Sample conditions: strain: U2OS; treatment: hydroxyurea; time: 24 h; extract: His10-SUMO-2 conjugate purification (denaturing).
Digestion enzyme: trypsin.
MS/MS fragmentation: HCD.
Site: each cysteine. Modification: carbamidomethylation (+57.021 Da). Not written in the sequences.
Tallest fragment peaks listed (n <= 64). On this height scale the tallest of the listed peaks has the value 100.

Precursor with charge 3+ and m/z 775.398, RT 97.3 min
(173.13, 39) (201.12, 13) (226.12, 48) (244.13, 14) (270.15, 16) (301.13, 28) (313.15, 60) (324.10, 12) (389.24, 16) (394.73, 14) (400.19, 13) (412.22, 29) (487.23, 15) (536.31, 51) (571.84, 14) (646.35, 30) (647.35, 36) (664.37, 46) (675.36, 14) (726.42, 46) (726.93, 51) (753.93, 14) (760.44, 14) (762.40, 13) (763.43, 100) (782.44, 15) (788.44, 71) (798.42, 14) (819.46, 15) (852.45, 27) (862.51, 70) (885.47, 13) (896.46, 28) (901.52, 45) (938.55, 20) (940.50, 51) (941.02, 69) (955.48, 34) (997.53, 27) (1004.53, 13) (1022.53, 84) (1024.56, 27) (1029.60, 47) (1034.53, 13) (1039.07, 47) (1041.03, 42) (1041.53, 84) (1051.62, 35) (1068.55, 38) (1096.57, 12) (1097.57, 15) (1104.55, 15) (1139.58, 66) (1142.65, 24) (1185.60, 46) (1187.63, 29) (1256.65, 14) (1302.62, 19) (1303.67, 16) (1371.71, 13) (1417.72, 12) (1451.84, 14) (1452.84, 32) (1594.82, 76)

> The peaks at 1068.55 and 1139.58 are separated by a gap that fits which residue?
Here the gap is 71.03, a match for alanine (A) with its residue mass of 71.04.

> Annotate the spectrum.
389.24 is y3, 536.31 is y4, 664.37 is y5, 763.43 is y6, 862.51 is y7, 1022.53 is y8, 1185.60 is y9, 1256.65 is y10, 1594.82 is y13, 997.53 is y16++, 1041.03 is y17++, 1097.57 is y18++, 244.13 is b2, 955.48 is b8, 1068.55 is b9, 1139.58 is b10, 646.35 is y5-H2O, 647.35 is y5-NH3, 1004.53 is y8-H2O, 226.12 is b2-H2O, 313.15 is b3-H2O, 412.22 is b4-H2O, 173.13 is internal-LS-CO, 201.12 is internal-LS, 301.13 is internal-YH, 324.10 is internal-YC, 487.23 is internal-SVYH, 1041.53 is y17++ M+1

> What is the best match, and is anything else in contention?
[Carbamyl]-SLSVYHPQLAYCVVQFLEK (secure, 99%)

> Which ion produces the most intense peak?
m/z 763.43 corresponds to y6, i.e. the last 6 residues (VQFLEK), charge 1+.